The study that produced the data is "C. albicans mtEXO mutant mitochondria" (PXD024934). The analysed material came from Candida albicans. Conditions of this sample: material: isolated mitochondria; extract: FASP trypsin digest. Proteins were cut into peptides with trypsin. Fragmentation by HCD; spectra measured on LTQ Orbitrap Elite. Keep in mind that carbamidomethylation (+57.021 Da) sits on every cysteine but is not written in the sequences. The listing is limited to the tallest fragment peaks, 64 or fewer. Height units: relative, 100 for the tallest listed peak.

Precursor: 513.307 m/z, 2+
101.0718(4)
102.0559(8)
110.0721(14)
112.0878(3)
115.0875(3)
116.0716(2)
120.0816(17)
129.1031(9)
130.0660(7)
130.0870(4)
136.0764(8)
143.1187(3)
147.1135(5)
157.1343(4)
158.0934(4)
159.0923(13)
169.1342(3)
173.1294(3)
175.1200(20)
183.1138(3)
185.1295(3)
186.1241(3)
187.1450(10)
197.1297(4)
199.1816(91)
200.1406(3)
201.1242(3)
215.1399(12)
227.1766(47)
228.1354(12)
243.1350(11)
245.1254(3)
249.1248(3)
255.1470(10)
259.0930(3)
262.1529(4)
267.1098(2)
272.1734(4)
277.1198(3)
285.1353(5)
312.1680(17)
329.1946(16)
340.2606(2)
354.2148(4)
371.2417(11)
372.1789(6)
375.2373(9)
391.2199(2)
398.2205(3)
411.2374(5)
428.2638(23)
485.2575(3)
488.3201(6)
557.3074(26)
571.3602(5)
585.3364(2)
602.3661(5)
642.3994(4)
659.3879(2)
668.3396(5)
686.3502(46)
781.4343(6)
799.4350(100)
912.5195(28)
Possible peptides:
1. ILLEEVGPR (99%)
Bond coverage: 8 of 8; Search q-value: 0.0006; Protein match: GTPase (MTG2, Q59PR1); Residues: 473-481; Organism: Candida albicans; Order not shown by the fragments: none
Fragment annotation: 799.4350 [y7], 199.1816 [a2], 227.1766 [b2], 686.3502 [y6], 912.5195 [y8], 557.3074 [y5], 428.2638 [y4], 175.1200 [y1], 312.1680 [y3-NH3], 329.1946 [y3], 215.1399 [int. LE-CO], 243.1350 [int. LE], 255.1470 [y2-NH3], 102.0559 [E immonium], 372.1789 [int. LEE], 411.2374 [y4-NH3], 668.3396 [y6-H2O], 158.0934 [y1-NH3], 272.1734 [y2], 112.0878 [R-NH3 immonium], 259.0930 [int. EE], 391.2199 [y7-H2O^2], 340.2606 [b3]